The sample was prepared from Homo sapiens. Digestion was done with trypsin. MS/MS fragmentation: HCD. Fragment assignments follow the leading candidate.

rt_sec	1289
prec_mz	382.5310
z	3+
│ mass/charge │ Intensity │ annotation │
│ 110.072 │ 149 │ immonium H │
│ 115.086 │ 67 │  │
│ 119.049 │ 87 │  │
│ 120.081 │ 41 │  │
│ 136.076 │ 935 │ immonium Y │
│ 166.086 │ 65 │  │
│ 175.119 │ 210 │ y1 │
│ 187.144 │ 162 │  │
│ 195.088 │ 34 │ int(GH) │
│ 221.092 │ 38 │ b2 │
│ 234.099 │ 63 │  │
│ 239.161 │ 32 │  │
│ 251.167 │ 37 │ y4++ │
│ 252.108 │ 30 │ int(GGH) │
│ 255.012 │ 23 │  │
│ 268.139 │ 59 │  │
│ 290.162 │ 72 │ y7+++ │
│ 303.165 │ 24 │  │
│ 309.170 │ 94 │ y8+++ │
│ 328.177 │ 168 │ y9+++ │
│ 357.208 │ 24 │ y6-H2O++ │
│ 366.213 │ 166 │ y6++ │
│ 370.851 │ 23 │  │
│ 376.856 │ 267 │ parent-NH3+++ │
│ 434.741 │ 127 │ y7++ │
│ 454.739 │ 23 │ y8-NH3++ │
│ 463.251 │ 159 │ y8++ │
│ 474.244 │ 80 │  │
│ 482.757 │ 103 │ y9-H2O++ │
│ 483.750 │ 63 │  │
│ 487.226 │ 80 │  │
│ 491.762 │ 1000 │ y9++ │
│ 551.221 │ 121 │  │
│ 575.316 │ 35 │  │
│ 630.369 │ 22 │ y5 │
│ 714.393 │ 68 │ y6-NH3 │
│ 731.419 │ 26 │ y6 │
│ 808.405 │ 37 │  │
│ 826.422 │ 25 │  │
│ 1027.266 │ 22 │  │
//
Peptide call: YGGHTEAVRR
Probability correct: 99%
Mods: none
Share of listed intensity explained: 77%
Source protein: DET1 homolog (DET1, Q7L5Y6)
Position in protein: 434-443
Organism: Homo sapiens